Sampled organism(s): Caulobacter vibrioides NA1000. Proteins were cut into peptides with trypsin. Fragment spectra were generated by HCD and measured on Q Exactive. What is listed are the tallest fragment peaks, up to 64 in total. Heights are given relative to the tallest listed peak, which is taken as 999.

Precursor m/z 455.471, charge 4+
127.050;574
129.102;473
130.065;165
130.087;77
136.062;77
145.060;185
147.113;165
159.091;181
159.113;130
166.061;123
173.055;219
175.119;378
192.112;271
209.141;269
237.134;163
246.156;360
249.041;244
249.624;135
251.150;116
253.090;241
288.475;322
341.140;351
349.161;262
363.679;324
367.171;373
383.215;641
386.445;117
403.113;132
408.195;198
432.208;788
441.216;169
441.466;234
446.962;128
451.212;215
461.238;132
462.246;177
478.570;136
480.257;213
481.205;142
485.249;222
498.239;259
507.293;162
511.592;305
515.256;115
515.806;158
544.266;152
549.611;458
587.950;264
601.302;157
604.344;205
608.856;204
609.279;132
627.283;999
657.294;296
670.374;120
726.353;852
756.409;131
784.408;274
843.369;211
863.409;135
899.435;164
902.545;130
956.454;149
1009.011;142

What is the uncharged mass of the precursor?
The calculation (m/z − 1.00728) × 4 returns 1817.855 Da.

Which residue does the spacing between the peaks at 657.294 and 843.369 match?
A difference of 186.075 is observed; it matches tryptophan (W), residue mass 186.079.

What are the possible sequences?
1) GDNVRDWLHVEDHAR (0.99)

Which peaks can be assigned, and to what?
a2: 145.060
imm W: 159.091
b2: 173.055
y1: 175.119
y3^2: 192.112
HV-CO internal: 209.141
HV internal: 237.134
y2: 246.156
y4^2: 249.624
LH internal: 251.150
y7^3: 288.475
y6^2: 363.679
y3: 383.215
y7^2: 432.208
b11^3: 441.216
precursor-NH3^4: 451.212
y11^3: 478.570
HVED internal: 481.205
DNVR internal: 485.249
y4: 498.239
y12^3: 511.592
y13^3: 549.611
y14^3: 587.950
y5-H2O: 609.279
y5: 627.283
b6: 657.294
y6: 726.353
b7: 843.369
y7: 863.409
b8: 956.454

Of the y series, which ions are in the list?
y1, y2, y3, y4, y5, y6, y7, y11, y12, y13 and y14.

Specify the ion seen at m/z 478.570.
m/z 478.570 is identified as y11^3, representing the last 11 residues (RDWLHVEDHAR), charge 3+.

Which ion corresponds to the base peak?
m/z 627.283 corresponds to y5, i.e. the last 5 residues (EDHAR), charge 1+.